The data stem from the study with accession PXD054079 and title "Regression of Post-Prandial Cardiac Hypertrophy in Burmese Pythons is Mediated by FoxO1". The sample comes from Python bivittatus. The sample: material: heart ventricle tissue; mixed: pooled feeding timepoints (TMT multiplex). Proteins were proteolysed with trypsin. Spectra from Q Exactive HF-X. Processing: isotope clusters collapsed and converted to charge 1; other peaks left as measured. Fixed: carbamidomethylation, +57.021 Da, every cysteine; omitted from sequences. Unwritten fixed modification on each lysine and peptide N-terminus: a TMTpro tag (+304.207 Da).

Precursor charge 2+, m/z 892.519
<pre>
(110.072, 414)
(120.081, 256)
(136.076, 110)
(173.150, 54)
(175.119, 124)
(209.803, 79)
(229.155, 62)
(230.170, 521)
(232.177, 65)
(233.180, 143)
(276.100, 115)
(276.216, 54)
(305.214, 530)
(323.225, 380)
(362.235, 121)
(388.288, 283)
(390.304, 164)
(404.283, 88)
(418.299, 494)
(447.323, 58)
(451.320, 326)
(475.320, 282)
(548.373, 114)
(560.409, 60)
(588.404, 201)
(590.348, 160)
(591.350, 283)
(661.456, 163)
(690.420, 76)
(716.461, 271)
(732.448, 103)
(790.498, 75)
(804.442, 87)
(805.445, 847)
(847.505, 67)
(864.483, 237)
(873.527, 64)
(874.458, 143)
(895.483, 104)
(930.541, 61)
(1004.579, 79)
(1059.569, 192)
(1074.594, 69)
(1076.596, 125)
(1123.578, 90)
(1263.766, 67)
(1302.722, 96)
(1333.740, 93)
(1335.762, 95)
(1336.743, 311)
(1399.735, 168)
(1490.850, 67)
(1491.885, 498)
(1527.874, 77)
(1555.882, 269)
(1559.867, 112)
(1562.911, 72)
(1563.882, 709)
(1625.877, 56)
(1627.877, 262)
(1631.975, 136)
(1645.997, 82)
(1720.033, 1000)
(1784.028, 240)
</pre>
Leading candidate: LGLQMM(ox)EKPL (probable, 95%)
Mods: oxidation on M6
Matched intensity: 29%
Bond coverage: 8 of 9
Protein's organism: Python bivittatus
Neutral mass: 1783.023 Da
What each peak is: intact tag at 305.214; b8-CH4SO at 1491.885; b1 at 418.299; b2 at 475.320; b4 at 716.461; b8 at 1555.882; precursor at 1784.028; b3 at 588.404; a1 at 390.304; y3 at 661.456; b7 at 1123.578; y6-CH4SO at 1004.579; y4 at 790.498; b5 at 847.505; y2 at 229.155; b6-CH4SO at 930.541; a3 at 560.409; a2 at 447.323